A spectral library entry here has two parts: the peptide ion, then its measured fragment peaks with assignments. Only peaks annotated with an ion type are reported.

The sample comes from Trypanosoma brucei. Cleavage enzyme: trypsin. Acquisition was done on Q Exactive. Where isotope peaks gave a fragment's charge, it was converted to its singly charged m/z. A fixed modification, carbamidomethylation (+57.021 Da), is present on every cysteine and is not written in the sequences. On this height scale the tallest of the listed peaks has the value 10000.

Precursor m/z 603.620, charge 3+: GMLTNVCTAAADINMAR
[104.053,1158] (Imm-M);
[133.043,1498] (Imm-C(cam));
[161.074,3486] (a2);
[175.119,4243] (y1);
[189.069,4117] (b2);
[246.156,1459] (y2);
[377.196,1092] (y3);
[474.210,1081] (y4-NH3);
[491.241,8991] (y4);
[616.317,1442] (b6);
[719.352,10000] (y6);
[790.388,9615] (y7);
[861.426,9338] (y8);
[932.464,3719] (y9);
[1033.517,2869] (y10);
[1193.542,1596] (y11)
Posterior probability: 99%